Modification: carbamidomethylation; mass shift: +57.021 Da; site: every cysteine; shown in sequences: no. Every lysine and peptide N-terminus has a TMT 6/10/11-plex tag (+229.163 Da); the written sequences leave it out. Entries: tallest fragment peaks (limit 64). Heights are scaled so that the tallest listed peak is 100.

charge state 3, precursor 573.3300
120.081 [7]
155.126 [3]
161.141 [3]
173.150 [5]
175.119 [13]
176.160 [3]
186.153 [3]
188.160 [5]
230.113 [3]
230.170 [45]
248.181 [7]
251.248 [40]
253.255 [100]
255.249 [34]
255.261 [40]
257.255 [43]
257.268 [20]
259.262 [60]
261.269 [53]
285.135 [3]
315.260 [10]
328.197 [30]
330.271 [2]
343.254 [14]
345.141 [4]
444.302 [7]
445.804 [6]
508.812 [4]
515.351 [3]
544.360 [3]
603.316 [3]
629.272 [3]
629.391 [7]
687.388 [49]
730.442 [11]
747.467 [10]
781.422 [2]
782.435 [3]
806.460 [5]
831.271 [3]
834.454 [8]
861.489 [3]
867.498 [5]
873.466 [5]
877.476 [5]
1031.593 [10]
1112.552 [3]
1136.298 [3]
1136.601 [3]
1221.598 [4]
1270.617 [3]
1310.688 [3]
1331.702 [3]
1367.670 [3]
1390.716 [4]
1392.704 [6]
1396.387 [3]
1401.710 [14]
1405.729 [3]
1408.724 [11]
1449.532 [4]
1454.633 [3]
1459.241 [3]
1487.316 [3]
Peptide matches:
- LTQDFHTNKR | 99%
Modified residues: only the fixed ones
Calculated mass: 1716.9677 Da
Explained intensity: 26%
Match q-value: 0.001
Protein: Small ribosomal subunit protein eS17 (MGAL_10B054150, A0A8B6CSI5)
Protein's organism: Mytilus galloprovincialis
Precursor neutral mass: 1716.968 Da
Order not shown by the fragments: Q3-D4, T7-K9
Labelled peaks: y(1) 175.119, y(4) 747.467, y(6) 1031.593, b(1) 343.254, b(2) 444.302, b(4) 687.388, b(5) 834.454, y(2)-NH3 515.351, y(3)-NH3 629.391, y(4)-NH3 730.442, y(5)-NH3 867.498, a(1) 315.260, a(3) 544.360, a(5) 806.460, Imm-F 120.081, tag ion 230.170

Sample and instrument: The material is from Mytilus galloprovincialis. Recorded for this sample: material: oocytes; multiplexed conditions: seawater control, DMSO 1.5 M, ethylene glycol 1.5 M, each cryoprotectant with flash freezing or monitored slow freezing; fraction: 7. The enzyme used for digestion was trypsin. Instrument = LTQ Orbitrap Elite.